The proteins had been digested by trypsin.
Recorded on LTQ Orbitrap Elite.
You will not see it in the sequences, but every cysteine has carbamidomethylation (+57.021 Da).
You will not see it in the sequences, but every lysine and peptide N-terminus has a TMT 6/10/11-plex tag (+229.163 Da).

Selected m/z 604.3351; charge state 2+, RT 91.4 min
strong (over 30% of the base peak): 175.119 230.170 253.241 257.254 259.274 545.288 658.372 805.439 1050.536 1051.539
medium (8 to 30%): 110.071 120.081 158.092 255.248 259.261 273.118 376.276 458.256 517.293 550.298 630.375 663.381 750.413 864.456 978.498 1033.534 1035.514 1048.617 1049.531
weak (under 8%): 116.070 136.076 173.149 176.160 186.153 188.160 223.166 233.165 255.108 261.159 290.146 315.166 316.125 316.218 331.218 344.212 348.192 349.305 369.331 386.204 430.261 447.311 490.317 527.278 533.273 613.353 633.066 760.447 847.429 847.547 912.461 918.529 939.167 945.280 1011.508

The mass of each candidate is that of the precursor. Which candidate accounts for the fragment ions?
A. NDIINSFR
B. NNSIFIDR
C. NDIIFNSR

The answer is B, NNSIFIDR.

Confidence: confident, 99%
Ion assignments:
- imm. F, 120.081
- y1-NH3, 158.092
- y1, 175.119
- tag ion, 230.170
- y2-NH3, 273.118
- y2, 290.146
- int. NSI, 315.166
- a1, 316.218
- b1, 344.212
- int. SIF, 348.192
- y3-NH3, 386.204
- a2, 430.261
- b2, 458.256
- a3, 517.293
- b3-H2O, 527.278
- y4-NH3, 533.273
- b3, 545.288
- y4, 550.298
- a4, 630.375
- b4, 658.372
- y5, 663.381
- y6, 750.413
- b5, 805.439
- y7-NH3, 847.429
- y7, 864.456
- b6, 918.529